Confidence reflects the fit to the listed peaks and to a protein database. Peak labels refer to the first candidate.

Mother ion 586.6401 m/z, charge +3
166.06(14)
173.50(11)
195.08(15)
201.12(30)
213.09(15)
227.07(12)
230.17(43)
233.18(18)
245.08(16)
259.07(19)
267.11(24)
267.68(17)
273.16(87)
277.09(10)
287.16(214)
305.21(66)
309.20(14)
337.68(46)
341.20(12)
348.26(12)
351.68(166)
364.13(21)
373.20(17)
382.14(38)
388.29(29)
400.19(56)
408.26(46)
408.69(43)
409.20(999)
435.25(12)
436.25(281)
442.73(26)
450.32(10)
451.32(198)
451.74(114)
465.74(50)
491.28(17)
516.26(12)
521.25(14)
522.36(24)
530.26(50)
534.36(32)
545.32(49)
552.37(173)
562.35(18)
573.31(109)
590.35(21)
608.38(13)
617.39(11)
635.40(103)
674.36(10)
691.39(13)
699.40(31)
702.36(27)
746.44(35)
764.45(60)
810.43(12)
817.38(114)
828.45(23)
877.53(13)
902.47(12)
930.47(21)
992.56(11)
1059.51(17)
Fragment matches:
227.07 → int(ED-H2O)
245.08 → int(ED)
259.07 → int(EM(ox)-H2O)
267.11 → int(HE)
267.68 → y2-H2O^2
277.09 → int(EM(ox))
287.16 → b2^2
305.21 → tag ion
341.20 → y3-H2O^2
351.68 → b3^2
364.13 → int(HED-H2O)
382.14 → int(HED)
400.19 → b4-H2O^2
408.26 → a1
409.20 → b4^2
436.25 → b1
451.32 → y1
465.74 → b5^2
521.25 → b6-H2O^2
530.26 → b6^2
534.36 → y2-H2O
545.32 → a2
552.37 → y2
573.31 → b2
635.40 → y3-CH4SO
674.36 → a3
699.40 → y3
702.36 → b3
764.45 → y4-CH4SO
810.43 → y4-H2O
817.38 → b4
828.45 → y4
877.53 → y5-CH4SO
902.47 → a5
930.47 → b5
992.56 → y6-CH4SO
1059.51 → b6
Proposed peptide: (tmtpro)-MHEDIEM(ox)TK(tmtpro) 99%
Modified residues: a TMTpro tag on the N-terminus, oxidation on M7 and a TMTpro tag on K9; Calculated mass: 1756.8985 Da; Explained intensity: 81%; Bond coverage: 8 of 8; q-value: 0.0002

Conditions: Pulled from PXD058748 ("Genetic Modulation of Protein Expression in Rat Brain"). The biological source of the sample is Rattus norvegicus. The sample: material: whole brain. Digest: trypsin. Run on Orbitrap Fusion, fragmented with HCD.